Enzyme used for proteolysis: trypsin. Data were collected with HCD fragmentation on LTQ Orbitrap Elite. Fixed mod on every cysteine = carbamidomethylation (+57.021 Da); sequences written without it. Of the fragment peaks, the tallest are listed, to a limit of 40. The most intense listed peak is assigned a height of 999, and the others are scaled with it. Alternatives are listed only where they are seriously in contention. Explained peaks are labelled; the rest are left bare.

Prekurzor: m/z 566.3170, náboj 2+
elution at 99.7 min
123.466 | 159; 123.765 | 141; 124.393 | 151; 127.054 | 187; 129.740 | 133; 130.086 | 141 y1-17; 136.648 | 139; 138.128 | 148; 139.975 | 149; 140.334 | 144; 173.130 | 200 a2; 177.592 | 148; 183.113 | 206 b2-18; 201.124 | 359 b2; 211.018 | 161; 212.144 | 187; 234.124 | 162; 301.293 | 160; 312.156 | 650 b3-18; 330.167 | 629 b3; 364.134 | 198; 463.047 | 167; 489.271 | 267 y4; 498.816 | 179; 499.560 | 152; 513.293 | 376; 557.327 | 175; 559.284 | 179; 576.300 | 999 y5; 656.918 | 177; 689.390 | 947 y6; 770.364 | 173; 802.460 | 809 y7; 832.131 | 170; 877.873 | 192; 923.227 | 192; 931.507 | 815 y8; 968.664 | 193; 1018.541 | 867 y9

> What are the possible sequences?
LSELLSNDLK
Confidence in the match: secure, 99%

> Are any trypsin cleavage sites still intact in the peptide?
None.

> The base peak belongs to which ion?
The ion at m/z 576.300 is y5, corresponding to the last 5 residues (SNDLK), charge 1+.

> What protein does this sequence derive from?
Small ribosomal subunit protein uS17m (MRPS17, Q03246), residues 190 to 199.